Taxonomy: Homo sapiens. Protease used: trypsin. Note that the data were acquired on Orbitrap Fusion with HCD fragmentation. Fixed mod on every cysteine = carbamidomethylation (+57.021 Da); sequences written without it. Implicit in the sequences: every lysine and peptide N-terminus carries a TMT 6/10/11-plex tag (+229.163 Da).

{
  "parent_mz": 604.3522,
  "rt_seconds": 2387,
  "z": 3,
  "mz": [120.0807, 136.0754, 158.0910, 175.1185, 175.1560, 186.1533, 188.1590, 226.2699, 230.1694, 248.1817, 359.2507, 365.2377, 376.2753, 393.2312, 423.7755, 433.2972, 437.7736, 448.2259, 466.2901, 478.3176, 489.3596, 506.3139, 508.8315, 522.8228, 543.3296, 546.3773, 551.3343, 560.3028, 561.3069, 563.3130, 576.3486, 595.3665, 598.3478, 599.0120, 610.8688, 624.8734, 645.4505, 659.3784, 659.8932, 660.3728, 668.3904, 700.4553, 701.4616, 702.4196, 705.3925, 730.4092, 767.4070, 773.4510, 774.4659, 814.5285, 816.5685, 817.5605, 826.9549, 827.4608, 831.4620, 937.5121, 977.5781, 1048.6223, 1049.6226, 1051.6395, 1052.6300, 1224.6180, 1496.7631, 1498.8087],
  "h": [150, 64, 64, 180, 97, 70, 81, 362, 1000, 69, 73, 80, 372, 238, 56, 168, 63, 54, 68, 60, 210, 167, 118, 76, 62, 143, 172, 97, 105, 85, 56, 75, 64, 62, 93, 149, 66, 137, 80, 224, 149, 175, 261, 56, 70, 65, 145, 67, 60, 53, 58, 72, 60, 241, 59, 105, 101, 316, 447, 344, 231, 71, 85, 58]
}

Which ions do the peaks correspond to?
175.1185 is y1 +R, 563.3130 is y5, 767.4070 is y7 +GF, 937.5121 is y9 +GL, 1224.6180 is y12 +GTE, 437.7736 is b4^2, 466.2901 is b5^2 +G, 522.8228 is b6^2 +L, 551.3343 is b7^2 +G, 624.8734 is b8^2 +F, 668.3904 is b9^2 +S, 158.0910 is y1-NH3, 659.3784 is b9-H2O^2, 598.3478 is prec-H2O^3, 120.0807 is imm F, 230.1694 is whole tag

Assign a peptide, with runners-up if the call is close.
KGTEGLGFSITSR (99%)